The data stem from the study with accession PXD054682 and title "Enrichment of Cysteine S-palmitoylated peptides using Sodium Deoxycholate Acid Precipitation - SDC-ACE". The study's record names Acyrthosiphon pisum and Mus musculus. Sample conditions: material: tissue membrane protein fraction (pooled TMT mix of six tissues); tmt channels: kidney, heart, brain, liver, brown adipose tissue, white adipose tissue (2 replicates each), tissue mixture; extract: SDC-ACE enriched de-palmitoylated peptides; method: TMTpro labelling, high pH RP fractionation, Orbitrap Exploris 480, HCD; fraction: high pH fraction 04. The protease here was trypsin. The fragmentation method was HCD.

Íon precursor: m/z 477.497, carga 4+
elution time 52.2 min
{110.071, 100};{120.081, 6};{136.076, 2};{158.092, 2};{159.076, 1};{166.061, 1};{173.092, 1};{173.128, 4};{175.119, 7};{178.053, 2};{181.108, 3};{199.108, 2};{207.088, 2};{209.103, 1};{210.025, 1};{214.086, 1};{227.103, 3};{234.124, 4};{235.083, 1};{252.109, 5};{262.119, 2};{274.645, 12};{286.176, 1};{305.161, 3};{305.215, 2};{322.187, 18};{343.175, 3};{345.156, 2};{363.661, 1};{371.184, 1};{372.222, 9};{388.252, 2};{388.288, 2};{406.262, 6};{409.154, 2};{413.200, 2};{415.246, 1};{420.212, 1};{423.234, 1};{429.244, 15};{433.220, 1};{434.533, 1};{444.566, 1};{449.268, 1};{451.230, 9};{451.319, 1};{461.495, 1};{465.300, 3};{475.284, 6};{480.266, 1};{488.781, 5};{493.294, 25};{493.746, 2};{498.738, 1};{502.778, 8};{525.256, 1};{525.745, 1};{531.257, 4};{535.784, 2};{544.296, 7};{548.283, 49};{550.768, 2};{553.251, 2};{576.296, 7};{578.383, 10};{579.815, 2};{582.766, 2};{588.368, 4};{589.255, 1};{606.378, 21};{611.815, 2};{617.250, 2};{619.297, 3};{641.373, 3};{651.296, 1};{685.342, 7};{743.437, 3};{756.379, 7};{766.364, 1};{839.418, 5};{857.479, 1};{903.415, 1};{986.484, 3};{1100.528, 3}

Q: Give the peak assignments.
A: 175.119 (y1 +R) | 322.187 (y2 +F) | 451.230 (y3 +E) | 548.283 (y4 +P) | 274.645 (y4^2) | 685.342 (y5 +H) | 343.175 (y5^2) | 756.379 (y6 +A) | 903.415 (y7 +M[+15.9949]) | 525.745 (y8^2 +F) | 582.766 (y9^2 +N) | 651.296 (y10^2 +H) | 434.533 (y10^3) | 406.262 (b1 +[+304.2071]-T) | 493.294 (b2 +S) | 606.378 (b3 +I) | 743.437 (b4 +H) | 372.222 (b4^2) | 857.479 (b5 +N) | 429.244 (b5^2) | 502.778 (b6^2 +F) | 576.296 (b7^2 +M[+15.9949]) | 611.815 (b8^2 +A) | 158.092 (y1-NH3) | 305.161 (y2-NH3) | 433.220 (y3-H2O) | 531.257 (y4-NH3) | 839.418 (y7-CH4SO) | 986.484 (y8-CH4SO) | 493.746 (y8-CH4SO^2) | 1100.528 (y9-CH4SO) | 550.768 (y9-CH4SO^2) | 619.297 (y10-CH4SO^2) | 475.284 (b2-H2O) | 588.368 (b3-H2O) | 465.300 (a2) | 578.383 (a3) | 461.495 (parent-CH4SO^4) | 181.108 (int(AH-CO)) | 199.108 (int(PE-CO)) | 209.103 (int(AH)) | 227.103 (int(PE)) | 234.124 (int(NF-CO)) | 252.109 (int(HN)) | 262.119 (int(NF)) | 409.154 (int(NFM[+15.9949])) | 110.071 (imm(H)) | 120.081 (imm(F)) | 305.215 (tag ion)

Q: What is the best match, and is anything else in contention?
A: [+304.2071]-TSIHNFM[+15.9949]AHPEFR, probability 0.99

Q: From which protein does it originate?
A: Plasma membrane calcium-transporting ATPase 2 (Atp2b2, Q9R0K7, Mus musculus), residues 1117 to 1129.

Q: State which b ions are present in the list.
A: b1, b2, b3, b4, b5, b6, b7 and b8.